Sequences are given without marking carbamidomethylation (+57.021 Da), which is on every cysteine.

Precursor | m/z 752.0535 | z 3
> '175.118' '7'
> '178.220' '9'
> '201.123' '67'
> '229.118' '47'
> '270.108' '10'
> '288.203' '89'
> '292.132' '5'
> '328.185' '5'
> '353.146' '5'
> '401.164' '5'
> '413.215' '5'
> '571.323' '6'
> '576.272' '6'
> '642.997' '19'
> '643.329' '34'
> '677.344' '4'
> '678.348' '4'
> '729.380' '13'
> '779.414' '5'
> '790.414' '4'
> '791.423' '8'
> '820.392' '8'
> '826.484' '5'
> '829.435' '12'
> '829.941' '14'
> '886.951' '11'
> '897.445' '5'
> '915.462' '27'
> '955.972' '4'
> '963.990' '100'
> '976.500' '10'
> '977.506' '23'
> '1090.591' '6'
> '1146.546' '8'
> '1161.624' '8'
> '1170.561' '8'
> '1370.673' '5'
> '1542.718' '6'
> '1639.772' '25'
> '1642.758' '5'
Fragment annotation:
  175.118 y1
  288.203 y2
  571.323 y5
  826.484 y7
  729.380 y13++
  829.435 y15++
  886.951 y16++
  915.462 y17++
  963.990 y18++
  642.997 y18+++
  229.118 b2
  328.185 b3
  201.123 a2
  270.108 internal PGD
  643.329 y18+++ iso1
  829.941 y15++ iso1
Likeliest peptide: DLVPGDTVCLSVGDRVPADLR, 99%
Formula: C95H160N28O33S
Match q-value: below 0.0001
Protein: Calcium-transporting ATPase type 2C member 1 (ATP2C1, P98194)
Location: 154-174
Species: Homo sapiens
Observed mass: 2253.139 Da

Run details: Species sampled: Homo sapiens. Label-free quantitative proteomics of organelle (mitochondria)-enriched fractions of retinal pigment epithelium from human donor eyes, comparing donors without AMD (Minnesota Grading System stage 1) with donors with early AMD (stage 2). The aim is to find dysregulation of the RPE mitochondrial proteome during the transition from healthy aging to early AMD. Conditions of this sample: material: retinal pigment epithelium, organelle-enriched fraction; clinical group: early AMD (Minnesota Grading System stage 2). Digestion of the proteins employed trypsin. The mass spectrometer was Orbitrap Fusion Lumos.